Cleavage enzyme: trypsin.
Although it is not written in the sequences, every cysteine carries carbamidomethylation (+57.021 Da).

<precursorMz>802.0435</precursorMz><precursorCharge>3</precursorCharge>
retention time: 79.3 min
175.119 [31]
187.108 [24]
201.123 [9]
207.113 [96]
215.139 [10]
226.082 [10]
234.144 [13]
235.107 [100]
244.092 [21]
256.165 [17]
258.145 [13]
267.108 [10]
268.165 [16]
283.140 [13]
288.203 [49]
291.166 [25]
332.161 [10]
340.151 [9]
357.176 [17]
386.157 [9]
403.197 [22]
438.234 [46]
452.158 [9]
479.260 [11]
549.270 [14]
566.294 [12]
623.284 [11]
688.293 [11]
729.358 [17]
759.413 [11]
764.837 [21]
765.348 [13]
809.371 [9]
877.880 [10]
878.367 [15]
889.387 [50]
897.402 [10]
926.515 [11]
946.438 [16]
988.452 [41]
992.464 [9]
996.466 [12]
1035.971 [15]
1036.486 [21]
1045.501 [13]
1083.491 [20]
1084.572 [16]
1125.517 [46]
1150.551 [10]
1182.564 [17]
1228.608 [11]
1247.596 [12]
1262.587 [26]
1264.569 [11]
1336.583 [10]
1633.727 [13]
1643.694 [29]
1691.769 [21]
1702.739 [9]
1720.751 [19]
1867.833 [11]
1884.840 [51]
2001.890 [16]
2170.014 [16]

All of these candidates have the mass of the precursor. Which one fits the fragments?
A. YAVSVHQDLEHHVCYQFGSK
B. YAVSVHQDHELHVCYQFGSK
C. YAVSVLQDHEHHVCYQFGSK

C, sequence YAVSVLQDHEHHVCYQFGSK. Ion matches (b and y): 14 for A, 13 for B and 16 for C.

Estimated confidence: 0.99
Annotated peaks: 235.107: b2+; 207.113: a2+; 1884.840: y15+; 889.387: y7+; 1125.517: y9+; 438.234: y4+; 988.452: y8+; 1643.694: y13+; 1262.587: y10+; 291.166: y3+; 187.108: internal VS; 403.197: b4-H2O+; 244.092: internal QD; 764.837: y12++; 729.358: y6+; 357.176: internal LQD; 2170.014: y18+; 1035.971: y17++; 549.270: y5-NH3+; 258.145: internal AVS; 234.144: y2+; 566.294: y5+; 996.466: b9-NH3+; 623.284: y10-NH3++; 1867.833: y15-NH3+; 877.880: y14-NH3++; 267.108: internal HE; 992.464: y16++; 452.158: internal CYQ